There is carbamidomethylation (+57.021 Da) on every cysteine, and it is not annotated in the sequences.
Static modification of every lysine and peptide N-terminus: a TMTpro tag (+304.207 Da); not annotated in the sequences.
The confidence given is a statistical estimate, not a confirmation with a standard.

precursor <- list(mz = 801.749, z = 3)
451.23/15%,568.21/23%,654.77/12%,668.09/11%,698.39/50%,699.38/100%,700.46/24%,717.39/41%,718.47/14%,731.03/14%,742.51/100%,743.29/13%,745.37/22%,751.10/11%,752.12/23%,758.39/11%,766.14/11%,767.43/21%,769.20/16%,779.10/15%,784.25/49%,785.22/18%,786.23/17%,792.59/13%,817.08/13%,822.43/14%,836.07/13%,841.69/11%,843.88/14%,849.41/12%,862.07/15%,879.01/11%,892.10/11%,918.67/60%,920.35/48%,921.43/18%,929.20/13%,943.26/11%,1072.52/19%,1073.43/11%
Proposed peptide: IWIPEEPSQVPAALS(+79.97)PVW (85%)
Mods: phosphorylation on S15
Chemical formula: C105[13C]7H169N22[15N]2O32P
Matched intensity: 52%
Taxon: Homo sapiens
Fragment assignments: 568.21: y4, 699.38: b3-H2O, 700.46: b3-H2O isotope, 717.39: b3, 718.47: b3 isotope, 742.51: b10++, 769.20: precursor-H3PO4+++, 822.43: y8-H3PO4, 862.07: b13++, 918.67: b14++, 920.35: y8, 1072.52: b6, 1073.43: b6 isotope

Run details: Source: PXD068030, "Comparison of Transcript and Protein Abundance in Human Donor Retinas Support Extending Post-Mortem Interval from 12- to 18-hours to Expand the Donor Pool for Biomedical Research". The sample analysed here came from Homo sapiens. The sample: material: retina (macular punch inferior to fovea); mixed in multiplex: post-mortem interval 12 h and 18 h, 7 donors; fraction: high pH fraction 24% acetonitrile. Digestion: trypsin. Fragmentation by CID; spectra measured on Orbitrap Eclipse. The fragment scans are low resolution (about ±0.5 m/z).